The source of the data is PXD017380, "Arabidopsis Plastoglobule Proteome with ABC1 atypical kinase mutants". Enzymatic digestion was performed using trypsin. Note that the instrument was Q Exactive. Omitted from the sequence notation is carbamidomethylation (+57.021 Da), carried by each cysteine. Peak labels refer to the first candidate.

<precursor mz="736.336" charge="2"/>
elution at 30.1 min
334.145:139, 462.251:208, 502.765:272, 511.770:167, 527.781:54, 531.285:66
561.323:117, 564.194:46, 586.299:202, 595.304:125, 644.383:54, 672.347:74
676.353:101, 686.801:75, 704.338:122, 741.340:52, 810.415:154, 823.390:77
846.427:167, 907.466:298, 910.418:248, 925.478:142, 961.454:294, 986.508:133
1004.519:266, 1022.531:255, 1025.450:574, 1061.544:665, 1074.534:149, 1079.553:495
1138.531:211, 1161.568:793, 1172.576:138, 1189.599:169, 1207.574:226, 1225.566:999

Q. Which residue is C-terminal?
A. K, lysine.

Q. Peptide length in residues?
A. The peptide has 13 residues.

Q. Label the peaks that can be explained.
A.
* 334.15 = b3
* 462.25 = y4
* 561.32 = y5
* 676.35 = y6
* 686.80 = y12^2
* 704.34 = precursor-CH4SO^2
* 823.39 = y7
* 846.43 = y8-CH4SO
* 910.42 = y8
* 961.45 = y9-CH4SO
* 1025.45 = y9
* 1074.53 = y10-CH4SO
* 1138.53 = y10
* 1161.57 = y11-CH4SO
* 1225.57 = y11

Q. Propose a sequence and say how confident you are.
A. VM[Oxidation]SLDSM[Oxidation]DVDLSK
Assignment confidence: fairly confident, 90%
Other contenders: none close

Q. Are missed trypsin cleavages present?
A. Missed cleavages: none.

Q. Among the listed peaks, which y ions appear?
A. y4, y5, y6, y7, y8, y9, y10, y11 and y12.

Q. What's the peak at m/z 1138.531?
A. The peak at m/z 1138.531 belongs to y10, i.e. the last 10 residues (LDSMDVDLSK), charge 1+.

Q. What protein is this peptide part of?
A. Protein CONSERVED ONLY IN THE GREEN LINEAGE 160, chloroplastic (CGL160, O82279), residues 115 to 127; number of other genes with the same peptide: 1.